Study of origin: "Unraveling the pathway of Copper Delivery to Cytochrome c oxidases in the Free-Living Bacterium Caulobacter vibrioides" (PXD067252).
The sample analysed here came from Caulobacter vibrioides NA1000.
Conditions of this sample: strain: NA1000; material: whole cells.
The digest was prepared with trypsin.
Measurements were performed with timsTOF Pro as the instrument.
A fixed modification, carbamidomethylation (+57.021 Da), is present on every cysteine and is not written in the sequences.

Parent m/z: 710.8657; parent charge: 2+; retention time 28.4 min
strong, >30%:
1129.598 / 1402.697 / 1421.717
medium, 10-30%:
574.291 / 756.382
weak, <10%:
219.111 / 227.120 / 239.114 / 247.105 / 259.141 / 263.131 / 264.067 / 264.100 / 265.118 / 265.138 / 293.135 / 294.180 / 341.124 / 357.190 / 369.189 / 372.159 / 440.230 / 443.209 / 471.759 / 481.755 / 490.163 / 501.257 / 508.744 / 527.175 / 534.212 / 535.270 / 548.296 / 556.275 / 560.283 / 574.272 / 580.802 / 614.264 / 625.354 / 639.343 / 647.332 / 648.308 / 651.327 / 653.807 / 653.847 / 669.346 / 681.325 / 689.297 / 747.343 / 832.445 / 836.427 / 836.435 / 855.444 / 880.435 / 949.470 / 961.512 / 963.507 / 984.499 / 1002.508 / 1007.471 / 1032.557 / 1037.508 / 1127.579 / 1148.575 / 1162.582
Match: QYPAGEIRPDFK
P(correct): 90%
Other possibilities: none
Mods: none | Precursor error: +1.5 ppm | Intensity explained: 16% | Bond coverage: 4 of 11 | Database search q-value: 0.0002 | Protein: Conserved hypothetical membrane protein (CCNA_03532, A0A0H3CDJ6) | Location: 442-453 | Neutral mass: 1419.717 Da
Ions assigned: y2 294.18, b3-NH3 372.16, y8 961.51, y9 1032.56, y10 1129.60